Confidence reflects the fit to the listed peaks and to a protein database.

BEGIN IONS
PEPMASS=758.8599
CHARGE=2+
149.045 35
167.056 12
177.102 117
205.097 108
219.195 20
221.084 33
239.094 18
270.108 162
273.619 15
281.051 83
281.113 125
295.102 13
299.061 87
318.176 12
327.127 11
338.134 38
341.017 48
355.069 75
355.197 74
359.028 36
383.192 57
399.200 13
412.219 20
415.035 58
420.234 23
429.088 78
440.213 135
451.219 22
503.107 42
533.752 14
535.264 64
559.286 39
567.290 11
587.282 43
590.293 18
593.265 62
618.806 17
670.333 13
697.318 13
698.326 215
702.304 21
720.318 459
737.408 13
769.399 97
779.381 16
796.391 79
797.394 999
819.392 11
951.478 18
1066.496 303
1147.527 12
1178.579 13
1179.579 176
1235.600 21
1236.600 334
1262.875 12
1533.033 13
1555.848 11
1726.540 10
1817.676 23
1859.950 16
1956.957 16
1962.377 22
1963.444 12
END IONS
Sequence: [iTRAQ8plex]-DDYVPGDIGFD
Estimated confidence: 99%
PTMs: an iTRAQ 8-plex tag on the N-terminus | Chemical formula: C61[13C]7H97N14[15N]O24 | Precursor mass error: +1.1 ppm | Order not shown by the fragments: P5-G6, F10-D11
What each peak is: y2 = 281.113, y3 = 338.134, y4 = 451.219, y7 = 720.318, y8 = 819.392, b1 = 420.234, b2 = 535.264, b3 = 698.326, b4 = 797.394, b6 = 951.478, b7 = 1066.496, b8 = 1179.579, b9 = 1236.600, y7-H2O = 702.304, b4-H2O = 779.381, a3 = 670.333, a4 = 769.399, int GF-CO = 177.102, int GF = 205.097, int PGD = 270.108, int IGF = 318.176, int PGDI = 383.192, int PGDIG = 440.213, int PGDIGF = 587.282

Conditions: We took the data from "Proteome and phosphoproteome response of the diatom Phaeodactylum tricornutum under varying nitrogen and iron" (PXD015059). Taxonomy: Phaeodactylum tricornutum. Sample details: material: cells; fraction: fraction 4. These spectra were measured on LTQ Orbitrap Velos.